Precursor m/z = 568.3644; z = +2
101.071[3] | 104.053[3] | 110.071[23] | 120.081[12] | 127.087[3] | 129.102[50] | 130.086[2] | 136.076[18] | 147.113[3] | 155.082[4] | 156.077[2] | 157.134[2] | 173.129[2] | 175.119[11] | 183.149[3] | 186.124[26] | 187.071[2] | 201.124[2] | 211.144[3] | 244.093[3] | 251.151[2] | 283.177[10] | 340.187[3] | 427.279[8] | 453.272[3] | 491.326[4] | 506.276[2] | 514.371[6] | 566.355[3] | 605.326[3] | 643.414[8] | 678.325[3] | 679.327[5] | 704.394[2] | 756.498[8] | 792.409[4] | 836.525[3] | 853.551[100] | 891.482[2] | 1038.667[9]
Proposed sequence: PGKPLELLLR
How sure: secure
Elemental formula: C53H94N14O13
Monoisotopic mass: 1134.7125 Da
Error: +1.6 ppm
Intensity explained: 59%
Neutral mass: 1134.714 Da
Fragment annotation: 853.55 y7; 186.12 internal GK; 175.12 y1; 283.18 b3; 1038.67 y9; 756.50 y6; 427.28 y7^2; 643.41 y5; 514.37 y4; 155.08 b2; 491.33 y8^2; 183.15 internal PL-CO; 127.09 a2; 453.27 internal PLEL; 605.33 b6-NH3; 340.19 internal PLE; 566.36 internal PLELL; 836.53 y7-NH3; 211.14 internal PL

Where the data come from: Protease used: trypsin. Peptide fragmentation: HCD.